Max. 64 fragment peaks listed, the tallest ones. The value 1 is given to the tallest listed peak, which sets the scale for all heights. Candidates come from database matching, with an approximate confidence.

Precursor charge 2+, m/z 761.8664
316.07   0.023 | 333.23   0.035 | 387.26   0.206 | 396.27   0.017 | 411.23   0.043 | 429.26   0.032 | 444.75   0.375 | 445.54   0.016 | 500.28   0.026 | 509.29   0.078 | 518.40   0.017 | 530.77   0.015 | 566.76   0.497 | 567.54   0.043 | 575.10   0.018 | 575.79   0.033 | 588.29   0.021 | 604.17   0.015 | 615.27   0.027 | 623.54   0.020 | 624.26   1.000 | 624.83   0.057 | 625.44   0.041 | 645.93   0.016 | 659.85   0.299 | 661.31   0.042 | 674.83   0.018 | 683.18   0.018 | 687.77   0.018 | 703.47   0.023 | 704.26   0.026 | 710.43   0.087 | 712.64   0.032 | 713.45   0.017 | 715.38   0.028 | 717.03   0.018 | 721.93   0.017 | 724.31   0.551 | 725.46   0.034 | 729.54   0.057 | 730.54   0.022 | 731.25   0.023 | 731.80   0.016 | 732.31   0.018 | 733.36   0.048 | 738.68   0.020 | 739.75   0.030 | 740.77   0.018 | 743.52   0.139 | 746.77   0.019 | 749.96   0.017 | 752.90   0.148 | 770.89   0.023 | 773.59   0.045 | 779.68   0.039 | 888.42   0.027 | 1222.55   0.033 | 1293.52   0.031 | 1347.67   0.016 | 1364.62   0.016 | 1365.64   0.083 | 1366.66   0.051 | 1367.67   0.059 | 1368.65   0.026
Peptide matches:
- [+229.1629]-AK[+229.1629]DDEDDAEG 0.99
PTMs: a TMT 6/10/11-plex tag on the N-terminus and a TMT 6/10/11-plex tag on K2 | Molecular formula: C56[13C]8H101N13[15N]2O27 | Calculated mass: 1521.7200 Da | Precursor error: -1.2 ppm | Cleavages seen: 7 of 9 | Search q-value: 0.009 | Neutral mass: 1521.718 Da
Peaks accounted for:
- 566.76: b6++
- 624.26: b7++
- 659.85: b8++
- 724.31: b9++
- 752.90: p-H2O++
- 773.59: b3
- 888.42: b4
- 1222.55: y9

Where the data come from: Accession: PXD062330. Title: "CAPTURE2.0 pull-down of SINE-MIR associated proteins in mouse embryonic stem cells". The sample originates from Mus musculus. The sample: strain: embryonic stem cells; material: cells; extract: CAPTURE2.0 biotin pull-down (biotinylated dCas9 with MIR-targeting sgRNAs). The protease used was trypsin. Which instrument and fragmentation? Orbitrap Eclipse and CID. Expect fragment mass errors of up to 0.5 m/z.